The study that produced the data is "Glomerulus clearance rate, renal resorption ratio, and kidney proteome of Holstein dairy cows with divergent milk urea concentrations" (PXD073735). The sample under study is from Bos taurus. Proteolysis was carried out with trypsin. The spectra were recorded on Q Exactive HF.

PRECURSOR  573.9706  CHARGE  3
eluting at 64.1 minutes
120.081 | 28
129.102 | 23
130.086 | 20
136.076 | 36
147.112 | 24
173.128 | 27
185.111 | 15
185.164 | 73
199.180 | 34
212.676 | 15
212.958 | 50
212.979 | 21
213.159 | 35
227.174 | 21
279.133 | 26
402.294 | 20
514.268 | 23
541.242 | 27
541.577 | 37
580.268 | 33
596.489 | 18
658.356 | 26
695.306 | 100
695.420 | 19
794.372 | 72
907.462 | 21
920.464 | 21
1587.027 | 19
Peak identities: y6 at 695.306, a2 at 185.164, y7 at 794.372, b2 at 213.159, y5 at 580.268, y1 at 147.112, y1-H2O at 129.102, y8 at 907.462, y1-NH3 at 130.086
Ranking: {"LVSLSAQNLVDC[+71.0371]STAK": "90%"}
PTMs: propionamide on C12; Molecular formula: C72H126N20O26S; Matched intensity: 45%; Backbone bonds with an ion: 6 of 15; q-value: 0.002; From protein: Cathepsin S (CTSS, P25326); Observed mass: 1718.890 Da; Order not shown by the fragments: L1-V2, S3-N8, C12-A15